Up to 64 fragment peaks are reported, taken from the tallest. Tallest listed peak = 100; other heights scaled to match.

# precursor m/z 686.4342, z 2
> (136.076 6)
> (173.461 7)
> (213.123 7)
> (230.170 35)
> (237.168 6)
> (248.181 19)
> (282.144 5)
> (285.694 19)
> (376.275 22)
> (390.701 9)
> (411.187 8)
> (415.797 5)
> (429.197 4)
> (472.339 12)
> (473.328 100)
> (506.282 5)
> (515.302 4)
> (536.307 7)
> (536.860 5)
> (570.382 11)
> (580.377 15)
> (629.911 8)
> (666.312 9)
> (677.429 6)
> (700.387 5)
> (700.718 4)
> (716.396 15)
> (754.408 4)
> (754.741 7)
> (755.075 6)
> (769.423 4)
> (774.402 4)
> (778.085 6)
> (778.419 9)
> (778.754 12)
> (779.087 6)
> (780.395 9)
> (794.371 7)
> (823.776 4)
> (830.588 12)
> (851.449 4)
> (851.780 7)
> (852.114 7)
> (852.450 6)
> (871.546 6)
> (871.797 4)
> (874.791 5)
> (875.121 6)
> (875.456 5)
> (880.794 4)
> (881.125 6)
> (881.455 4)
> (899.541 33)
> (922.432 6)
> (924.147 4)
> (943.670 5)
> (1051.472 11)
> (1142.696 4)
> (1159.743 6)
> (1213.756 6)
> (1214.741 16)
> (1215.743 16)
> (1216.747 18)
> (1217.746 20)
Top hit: [Acetyl]-AVSEIK[TMT6plex]PK[TMT6plex]
Probability correct: 99%
Mods: acetylation on the N-terminus, a TMT 6/10/11-plex tag on K6 and a TMT 6/10/11-plex tag on K8 | Molecular formula: C57[13C]8H112N12[15N]2O17 | Monoisotopic mass: 1370.8539 Da | Precursor error: -0.0 ppm | Protein: EF-hand calcium-binding domain-containing protein 3 (EFCAB3, Q8N7B9) | Position in protein: 2-9 | Species: Homo sapiens | Observed mass: 1370.854 Da | Stretches of unproven order: none
Annotation: y1 376.275, y2 473.328, y3 830.588, y4 943.670, y4^2+ 472.339, y5^2+ 536.860, y6 1159.743, y6^2+ 580.377, y7^2+ 629.911, b2 213.123, b4 429.197, b6 899.541, b3-H2O 282.144, b4-H2O 411.187, a6 871.546, prec-H2O^2+ 677.429, cleaved tag 230.170
Likely co-fragmented peptide: [TMT6plex]-EFC[Carbamidomethyl]QQEVEPM[Oxidation]C[Carbamidomethyl]K[TMT6plex], 3+, precursor 687.00. Ions: b2 506.282, y2 536.307, b3 666.312, y4 780.395, b4 794.371, b5 922.432, b6 1051.472

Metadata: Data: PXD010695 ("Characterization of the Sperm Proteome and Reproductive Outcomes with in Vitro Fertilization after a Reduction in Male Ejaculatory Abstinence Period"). Sample origin: Homo sapiens. Protease: trypsin. Fragmentation: HCD; instrument: Orbitrap Fusion.